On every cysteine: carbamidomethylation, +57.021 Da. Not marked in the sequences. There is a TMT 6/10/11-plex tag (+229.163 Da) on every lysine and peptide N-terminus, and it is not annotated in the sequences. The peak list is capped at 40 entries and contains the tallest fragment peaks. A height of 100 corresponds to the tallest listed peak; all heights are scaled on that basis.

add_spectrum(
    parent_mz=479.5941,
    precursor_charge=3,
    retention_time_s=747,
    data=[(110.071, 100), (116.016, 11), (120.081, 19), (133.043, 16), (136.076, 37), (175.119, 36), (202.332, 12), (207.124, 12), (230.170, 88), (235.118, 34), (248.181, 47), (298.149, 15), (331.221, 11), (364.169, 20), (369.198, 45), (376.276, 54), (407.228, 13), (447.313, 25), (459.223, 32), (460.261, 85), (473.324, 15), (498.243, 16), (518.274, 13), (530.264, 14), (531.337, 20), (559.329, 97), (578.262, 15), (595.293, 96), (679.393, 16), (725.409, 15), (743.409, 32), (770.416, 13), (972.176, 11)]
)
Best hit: TEVPSVPEHGR
Confidence in the match: 99%
Modified residues: only the fixed ones | Calculated mass: 1435.7622 Da | Precursor mass error: -1.2 ppm | Matched intensity: 62% | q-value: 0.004 | Cleavage: one end was not made by the enzyme | Order not fixed by the main ion series: P4-S5, H9-G10
Ion assignments: 175.119 is y1 +R; 369.198 is y3 +HG; 498.243 is y4 +E; 595.293 is y5 +P; 298.149 is y5++; 331.221 is b1 +T; 460.261 is b2 +E; 559.329 is b3 +V; 743.409 is b5 +PS; 578.262 is y5-NH3; 725.409 is b5-H2O; 531.337 is a3; 110.071 is imm(H); 230.170 is cleaved tag

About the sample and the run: Biological source: Homo sapiens. The sample: material: vitreous humor. The protease here was trypsin. Instrument = Orbitrap Exploris 480; fragmentation = HCD.